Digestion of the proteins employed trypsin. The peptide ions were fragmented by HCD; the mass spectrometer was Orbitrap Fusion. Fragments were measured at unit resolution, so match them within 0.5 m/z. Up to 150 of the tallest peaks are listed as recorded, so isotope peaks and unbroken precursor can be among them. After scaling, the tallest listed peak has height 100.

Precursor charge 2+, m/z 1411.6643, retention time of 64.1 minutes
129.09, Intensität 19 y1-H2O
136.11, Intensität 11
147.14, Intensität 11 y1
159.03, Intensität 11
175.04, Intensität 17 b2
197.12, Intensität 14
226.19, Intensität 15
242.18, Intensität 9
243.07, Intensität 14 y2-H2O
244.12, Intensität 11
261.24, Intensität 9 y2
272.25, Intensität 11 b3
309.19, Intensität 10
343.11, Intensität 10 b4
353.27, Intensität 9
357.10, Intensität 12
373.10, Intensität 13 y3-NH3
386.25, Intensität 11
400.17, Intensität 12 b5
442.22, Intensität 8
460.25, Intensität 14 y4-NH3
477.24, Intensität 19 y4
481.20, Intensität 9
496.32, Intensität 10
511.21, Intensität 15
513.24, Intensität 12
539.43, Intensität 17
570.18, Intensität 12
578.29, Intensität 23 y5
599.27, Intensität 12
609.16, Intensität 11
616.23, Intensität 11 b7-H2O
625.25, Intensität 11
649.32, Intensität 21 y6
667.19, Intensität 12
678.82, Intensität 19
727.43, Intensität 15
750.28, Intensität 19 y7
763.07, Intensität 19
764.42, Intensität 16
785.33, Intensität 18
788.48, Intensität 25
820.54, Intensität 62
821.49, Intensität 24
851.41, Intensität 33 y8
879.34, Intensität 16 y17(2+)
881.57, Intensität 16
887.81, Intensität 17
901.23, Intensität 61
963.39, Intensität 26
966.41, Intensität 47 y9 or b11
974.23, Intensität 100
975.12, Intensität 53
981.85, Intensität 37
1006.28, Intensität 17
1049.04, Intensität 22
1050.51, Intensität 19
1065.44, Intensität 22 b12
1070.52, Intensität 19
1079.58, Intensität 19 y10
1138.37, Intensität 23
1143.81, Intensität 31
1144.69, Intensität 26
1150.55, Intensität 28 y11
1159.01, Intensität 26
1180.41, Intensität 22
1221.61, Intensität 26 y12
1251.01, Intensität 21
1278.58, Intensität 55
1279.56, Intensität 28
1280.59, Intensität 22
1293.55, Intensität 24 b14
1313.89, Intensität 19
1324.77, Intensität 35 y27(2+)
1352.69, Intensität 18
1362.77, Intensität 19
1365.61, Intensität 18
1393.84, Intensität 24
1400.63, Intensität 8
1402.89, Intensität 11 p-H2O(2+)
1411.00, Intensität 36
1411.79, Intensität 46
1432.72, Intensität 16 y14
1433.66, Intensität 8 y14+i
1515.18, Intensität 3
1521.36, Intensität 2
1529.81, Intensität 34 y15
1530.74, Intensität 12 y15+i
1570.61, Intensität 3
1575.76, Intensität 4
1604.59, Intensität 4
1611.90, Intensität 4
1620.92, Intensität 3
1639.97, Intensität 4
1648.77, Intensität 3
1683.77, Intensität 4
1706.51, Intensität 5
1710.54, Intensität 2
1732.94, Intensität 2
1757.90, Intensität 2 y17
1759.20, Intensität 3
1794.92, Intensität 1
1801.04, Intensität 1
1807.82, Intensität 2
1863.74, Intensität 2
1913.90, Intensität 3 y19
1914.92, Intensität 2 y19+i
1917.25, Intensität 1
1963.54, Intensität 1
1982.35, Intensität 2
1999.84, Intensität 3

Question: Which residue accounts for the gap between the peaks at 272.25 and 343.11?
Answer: The interval measures 70.86 and matches alanine (A), residue mass 71.04.

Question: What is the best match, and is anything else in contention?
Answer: SSPAGFSFGAGVNNPPNAAIDTTATSENK
Conf.: 0.99